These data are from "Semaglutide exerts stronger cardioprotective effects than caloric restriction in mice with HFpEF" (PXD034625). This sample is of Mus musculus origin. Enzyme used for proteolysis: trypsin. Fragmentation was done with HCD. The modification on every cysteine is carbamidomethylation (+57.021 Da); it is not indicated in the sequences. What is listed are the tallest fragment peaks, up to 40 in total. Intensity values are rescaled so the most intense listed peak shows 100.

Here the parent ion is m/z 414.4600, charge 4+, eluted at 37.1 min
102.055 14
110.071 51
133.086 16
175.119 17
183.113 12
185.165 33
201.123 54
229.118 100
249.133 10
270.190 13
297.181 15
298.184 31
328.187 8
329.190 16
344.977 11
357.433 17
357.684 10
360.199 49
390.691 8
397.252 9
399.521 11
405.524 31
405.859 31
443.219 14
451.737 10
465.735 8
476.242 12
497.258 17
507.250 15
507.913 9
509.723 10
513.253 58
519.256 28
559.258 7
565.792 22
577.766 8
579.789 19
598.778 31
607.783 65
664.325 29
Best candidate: VEVLPVSLPGEHGQR and a calcium ion in place of two protons (+37.947 Da), position not fixed by the fragments, probability 90%
Protein's organism: Mus musculus | Measured neutral mass: 1653.811 Da
Explained peaks: 229.118 [b_2], 607.783 [y_11++], 201.123 [a_2], 110.071 [H immonium], 360.199 [y_3], 405.859 [y_11+++ M+1], 405.524 [y_11+++], 598.778 [y_11-H2O++], 664.325 [y_12++], 519.256 [y_14+++], 497.258 [y_4], 357.433 [y_13++++], 175.119 [y_1], 102.055 [E immonium], 443.219 [y_12+++], 476.242 [y_13+++], 249.133 [y_4++], 357.684 [y_13++++ M+1], 509.723 [y_9++], 328.187 [b_3], 559.258 [y_10++]